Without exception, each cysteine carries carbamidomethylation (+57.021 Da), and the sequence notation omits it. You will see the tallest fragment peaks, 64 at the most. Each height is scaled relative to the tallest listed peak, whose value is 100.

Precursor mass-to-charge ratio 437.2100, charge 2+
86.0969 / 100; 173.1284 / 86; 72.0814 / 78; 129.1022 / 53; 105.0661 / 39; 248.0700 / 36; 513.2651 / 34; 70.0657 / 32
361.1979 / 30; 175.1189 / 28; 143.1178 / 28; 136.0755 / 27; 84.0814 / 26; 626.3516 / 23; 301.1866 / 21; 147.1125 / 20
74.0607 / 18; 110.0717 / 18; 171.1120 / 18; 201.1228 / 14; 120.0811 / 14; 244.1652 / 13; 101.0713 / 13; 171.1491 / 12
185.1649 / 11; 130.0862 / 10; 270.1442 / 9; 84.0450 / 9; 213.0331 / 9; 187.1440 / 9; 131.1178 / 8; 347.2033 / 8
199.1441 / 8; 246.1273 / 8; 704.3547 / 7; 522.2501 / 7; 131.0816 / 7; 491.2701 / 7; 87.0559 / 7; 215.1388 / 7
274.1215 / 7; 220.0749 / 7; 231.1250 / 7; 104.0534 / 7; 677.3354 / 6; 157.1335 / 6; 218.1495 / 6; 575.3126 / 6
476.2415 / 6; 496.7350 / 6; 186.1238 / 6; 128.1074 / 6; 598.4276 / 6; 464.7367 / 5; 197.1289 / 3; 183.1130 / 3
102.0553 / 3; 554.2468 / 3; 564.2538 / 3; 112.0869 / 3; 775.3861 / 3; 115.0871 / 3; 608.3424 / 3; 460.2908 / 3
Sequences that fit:
* SCLPDGPK 50%
* SCIPDGPK 50%
Observed mass: 872.405 Da
Matched peaks, assuming the first:
  70.0657 P immonium
  84.0814 K-NH3 immonium
  86.0969 L/I immonium
  129.1022 y1-H2O
  130.0862 y1-NH3
  147.1125 y1
  220.0749 a2
  244.1652 y2
  248.0700 b2
  301.1866 y3
  513.2651 y5
  608.3424 y6-H2O
  626.3516 y6

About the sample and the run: Digested with trypsin.